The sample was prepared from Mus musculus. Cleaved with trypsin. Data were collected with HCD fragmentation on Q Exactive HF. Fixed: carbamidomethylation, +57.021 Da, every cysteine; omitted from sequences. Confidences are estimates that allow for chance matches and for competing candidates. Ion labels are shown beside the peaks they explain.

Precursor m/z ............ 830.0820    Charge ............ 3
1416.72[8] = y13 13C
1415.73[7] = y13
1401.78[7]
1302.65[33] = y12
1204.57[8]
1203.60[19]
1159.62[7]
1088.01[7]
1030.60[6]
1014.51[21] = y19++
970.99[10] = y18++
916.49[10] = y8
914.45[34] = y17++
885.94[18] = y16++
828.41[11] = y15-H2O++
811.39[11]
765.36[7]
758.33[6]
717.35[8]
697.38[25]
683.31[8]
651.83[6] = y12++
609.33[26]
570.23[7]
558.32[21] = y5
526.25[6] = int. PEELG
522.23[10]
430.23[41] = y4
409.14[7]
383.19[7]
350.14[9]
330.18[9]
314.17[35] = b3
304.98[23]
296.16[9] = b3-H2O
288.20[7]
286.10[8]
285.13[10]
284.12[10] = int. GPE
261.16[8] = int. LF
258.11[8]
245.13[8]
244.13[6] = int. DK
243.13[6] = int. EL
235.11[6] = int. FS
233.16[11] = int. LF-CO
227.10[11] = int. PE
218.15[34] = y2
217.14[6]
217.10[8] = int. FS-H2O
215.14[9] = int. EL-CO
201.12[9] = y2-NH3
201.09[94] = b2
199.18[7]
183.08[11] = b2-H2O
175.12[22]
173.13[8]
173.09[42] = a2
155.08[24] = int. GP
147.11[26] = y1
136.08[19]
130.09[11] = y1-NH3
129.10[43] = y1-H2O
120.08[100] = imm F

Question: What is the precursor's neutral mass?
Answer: 2487.224 Da, i.e. (m/z − 1.00728) × 3.

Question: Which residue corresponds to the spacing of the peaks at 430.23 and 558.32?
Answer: Gap 128.09: lysine (K), residue mass 128.09.

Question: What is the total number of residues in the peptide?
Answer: Its length is 23 residues.

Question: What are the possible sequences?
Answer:
1. EALFSLGPEELGSLEDKDKPDAK, probability 99%

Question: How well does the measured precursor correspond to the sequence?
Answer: Against the calculated m/z of 830.0866, the error is -5.6 ppm.